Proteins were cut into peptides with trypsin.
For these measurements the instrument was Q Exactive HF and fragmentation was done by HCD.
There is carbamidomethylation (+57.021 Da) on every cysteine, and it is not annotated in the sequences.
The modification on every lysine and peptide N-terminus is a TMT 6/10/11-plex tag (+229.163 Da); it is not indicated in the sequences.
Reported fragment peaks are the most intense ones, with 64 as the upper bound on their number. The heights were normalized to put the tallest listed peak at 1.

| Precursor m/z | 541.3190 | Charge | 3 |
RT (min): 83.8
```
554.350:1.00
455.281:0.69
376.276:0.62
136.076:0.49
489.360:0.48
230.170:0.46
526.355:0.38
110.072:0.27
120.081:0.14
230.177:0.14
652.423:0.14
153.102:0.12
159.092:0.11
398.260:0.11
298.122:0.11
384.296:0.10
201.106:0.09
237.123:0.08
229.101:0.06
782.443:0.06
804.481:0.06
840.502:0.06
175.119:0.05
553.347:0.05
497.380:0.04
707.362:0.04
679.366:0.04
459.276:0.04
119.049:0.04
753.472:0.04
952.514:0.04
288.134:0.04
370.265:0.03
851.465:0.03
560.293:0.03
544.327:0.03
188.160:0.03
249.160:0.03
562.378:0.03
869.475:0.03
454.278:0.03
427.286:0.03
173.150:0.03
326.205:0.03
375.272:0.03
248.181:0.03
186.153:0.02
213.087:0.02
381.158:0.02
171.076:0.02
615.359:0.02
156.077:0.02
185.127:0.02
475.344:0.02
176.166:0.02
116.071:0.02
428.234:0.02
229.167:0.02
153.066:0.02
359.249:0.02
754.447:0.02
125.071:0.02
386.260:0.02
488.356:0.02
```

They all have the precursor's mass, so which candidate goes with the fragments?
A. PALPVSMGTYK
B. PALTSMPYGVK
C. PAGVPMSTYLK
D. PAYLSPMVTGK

Select C (PAGVPMSTYLK).

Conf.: near certain
Fragment matches: 136.076 Y immonium, 201.106 internal-PM-CO, 229.101 internal-PM, 230.170 intact tag, 359.249 y1-NH3+, 370.265 a2+, 376.276 y1+, 398.260 b2+, 427.286 a3+, 455.281 b3+, 489.360 y2+, 526.355 a4+, 554.350 b4+, 652.423 y3+, 753.472 y4+, 754.447 a6+, 782.443 b6+, 840.502 y5+, 851.465 b7-H2O+, 869.475 b7+, 952.514 b8-H2O+